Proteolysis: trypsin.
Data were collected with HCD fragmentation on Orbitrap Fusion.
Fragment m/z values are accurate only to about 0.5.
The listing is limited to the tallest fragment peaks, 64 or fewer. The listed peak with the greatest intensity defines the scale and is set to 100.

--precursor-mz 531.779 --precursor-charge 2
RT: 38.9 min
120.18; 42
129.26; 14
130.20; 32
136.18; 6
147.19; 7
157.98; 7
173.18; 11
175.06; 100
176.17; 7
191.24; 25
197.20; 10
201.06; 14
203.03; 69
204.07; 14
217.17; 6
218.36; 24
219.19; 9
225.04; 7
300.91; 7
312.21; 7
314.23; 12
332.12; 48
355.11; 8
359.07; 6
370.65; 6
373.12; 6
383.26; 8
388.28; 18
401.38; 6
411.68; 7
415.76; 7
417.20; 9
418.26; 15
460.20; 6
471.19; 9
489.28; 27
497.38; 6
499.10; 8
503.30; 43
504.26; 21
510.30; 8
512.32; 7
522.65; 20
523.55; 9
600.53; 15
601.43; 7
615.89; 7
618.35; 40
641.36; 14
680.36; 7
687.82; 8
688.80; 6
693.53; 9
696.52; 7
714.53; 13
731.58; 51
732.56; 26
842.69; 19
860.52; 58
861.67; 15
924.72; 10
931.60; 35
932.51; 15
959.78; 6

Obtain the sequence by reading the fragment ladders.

A neutral mass of 1061.543 Da follows from the precursor at m/z 531.779 with charge 2+.

y ions in order from the C-terminus, measured from water plus a proton (19.018):
y1 147.19: +128.17 = K/Q
y2 218.36: +71.17 = A
y4 388.28: +169.92 = perhaps A + V, or G + L/I (order unknown)
y5 489.28: +101.00 = T
y6 618.35: +129.07 = E
y7 731.58: +113.23 = L/I
y8 860.52: +128.94 = E
y9 931.60: +71.08 = A
From the last y ion to the intact peptide (MH+): 130.95 = M

b ions in order from the N-terminus, measured from a proton (1.007):
b2 203.03: +202.02 = perhaps A + M, or D + S, or T + T (order unknown)
b3 332.12: +129.09 = E

From these steps alone: MAELET{169.92}A(K/Q). L = Leu or Ile.

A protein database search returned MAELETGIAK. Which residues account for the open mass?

GI accounts for the 169.92 gap (calc. 170.106).
Peptide mass: 1061.543 Da (calculated).

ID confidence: almost certain, 99%
Explained peaks:
m/z 129.26: y1-H2O
m/z 147.19: y1
m/z 175.06: a2
m/z 201.06: y2-NH3
m/z 203.03: b2
m/z 218.36: y2
m/z 314.23: b3-H2O or y3-NH3
m/z 332.12: b3
m/z 388.28: y4
m/z 417.20: a4
m/z 489.28: y5
m/z 522.65: p-H2O++
m/z 618.35: y6
m/z 714.53: y7-NH3 or b7-H2O
m/z 731.58: y7
m/z 732.56: y7 M+1
m/z 860.52: y8
m/z 861.67: y8 M+1
m/z 931.60: y9
m/z 932.51: y9 M+1